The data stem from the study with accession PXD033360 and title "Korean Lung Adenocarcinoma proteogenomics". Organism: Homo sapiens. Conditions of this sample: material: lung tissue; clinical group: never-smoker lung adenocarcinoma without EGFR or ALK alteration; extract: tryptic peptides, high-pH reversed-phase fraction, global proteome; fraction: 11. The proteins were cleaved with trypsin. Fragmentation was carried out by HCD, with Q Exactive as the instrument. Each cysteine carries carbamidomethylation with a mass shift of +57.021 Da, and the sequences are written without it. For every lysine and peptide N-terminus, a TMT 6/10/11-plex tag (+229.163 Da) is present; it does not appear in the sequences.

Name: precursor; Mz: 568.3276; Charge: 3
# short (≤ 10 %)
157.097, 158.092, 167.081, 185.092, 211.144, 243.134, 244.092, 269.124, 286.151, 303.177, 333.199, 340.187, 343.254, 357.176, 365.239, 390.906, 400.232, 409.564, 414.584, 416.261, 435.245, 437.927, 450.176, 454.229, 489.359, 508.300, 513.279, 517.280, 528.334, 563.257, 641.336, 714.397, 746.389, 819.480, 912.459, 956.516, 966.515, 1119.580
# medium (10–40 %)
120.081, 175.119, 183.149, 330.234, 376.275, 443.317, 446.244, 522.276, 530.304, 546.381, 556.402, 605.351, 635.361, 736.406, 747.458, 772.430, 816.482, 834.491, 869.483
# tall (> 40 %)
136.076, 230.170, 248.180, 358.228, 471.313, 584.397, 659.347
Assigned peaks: y1 +R 175.119 | y2 +Q 303.177 | y3 +I 416.261 | y4 +N 530.304 | y5 +E 659.347 | y6 +I 772.430 | y7 +P 869.483 | y7++ 435.245 | y8 +S 956.516 | y9 +Y 1119.580 | b1 +Q 358.228 | b2 +L 471.313 | b3 +L 584.397 | b4 +Y 747.458 | b5 +S 834.491 | y1-NH3 158.092 | y2-NH3 286.151 | y4-NH3 513.279 | y5-H2O 641.336 | b5-H2O 816.482 | a1 330.234 | a2 443.317 | a3 556.402 | internal-SP-CO 157.097 | internal-SP-H2O 167.081 | internal-PI-CO 183.149 | internal-SP 185.092 | internal-PI 211.144 | internal-IE 243.134 | internal-EN 244.092 | internal-PIE 340.187 | internal-IEN 357.176 | internal-PIEN 454.229 | imm(Y) 136.076 | intact tag 230.170
Proposed peptides: {"QLLYSPIENIQR": 0.99}
Modifications: only the fixed ones; Calculated mass: 1701.9617 Da; Intensity explained: 75%; Bonds covered: 11 of 11; Protein: Catenin beta-1 (CTNNB1, P35222); Location: 601-612; Protein's organism: Homo sapiens; Precursor neutral mass: 1701.961 Da; Peptide ends: one end was not made by the enzyme